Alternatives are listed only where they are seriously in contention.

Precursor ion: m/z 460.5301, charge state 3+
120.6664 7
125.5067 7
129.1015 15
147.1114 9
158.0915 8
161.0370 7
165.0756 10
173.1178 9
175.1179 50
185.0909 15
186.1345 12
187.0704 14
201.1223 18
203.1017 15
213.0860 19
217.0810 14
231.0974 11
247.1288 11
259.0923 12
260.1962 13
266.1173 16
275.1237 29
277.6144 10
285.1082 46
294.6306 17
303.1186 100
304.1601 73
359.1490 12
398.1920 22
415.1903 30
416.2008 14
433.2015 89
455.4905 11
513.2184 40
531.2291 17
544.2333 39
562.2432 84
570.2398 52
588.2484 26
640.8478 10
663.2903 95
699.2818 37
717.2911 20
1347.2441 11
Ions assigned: y1 at 175.1179, y2 at 304.1601, y3 at 433.2015, y4 at 562.2432, y5 at 663.2903, b2 at 303.1186, b3 at 416.2008, b4 at 531.2291, b4 2+ at 266.1173, b5 at 588.2484, b5 2+ at 294.6306, b6 at 717.2911, b6 2+ at 359.1490, y1-NH3 at 158.0915, y3-H2O at 415.1903, y4-H2O at 544.2333, b2-H2O at 285.1082, b3-H2O at 398.1920, b4-H2O at 513.2184, b5-H2O at 570.2398, b6-H2O at 699.2818, a2 at 275.1237, internal GE at 187.0704, internal ET-CO at 203.1017, internal ET-H2O at 213.0860, internal ET at 231.0974, internal EE at 259.0923
Best candidate: [Formyl]-HHLDGETEEER
Confidence: probable
Monoisotopic mass: 1378.5749 Da; Precursor error: -4.7 ppm; Matched intensity: 84%; Observed mass: 1378.568 Da; Order not shown by the fragments: H1-H2

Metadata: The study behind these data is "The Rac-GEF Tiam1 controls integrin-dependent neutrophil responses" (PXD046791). Source organism: Mus musculus. Recorded for this sample: material: neutrophils; treatment: fMLP; bait GST-Rac1-G15A; extract: GST-Rac1-G15A pull-down, high-pH reversed-phase fractions. Proteins were subjected to digestion with trypsin. MS instrument: Orbitrap Fusion Lumos | fragmentation: HCD.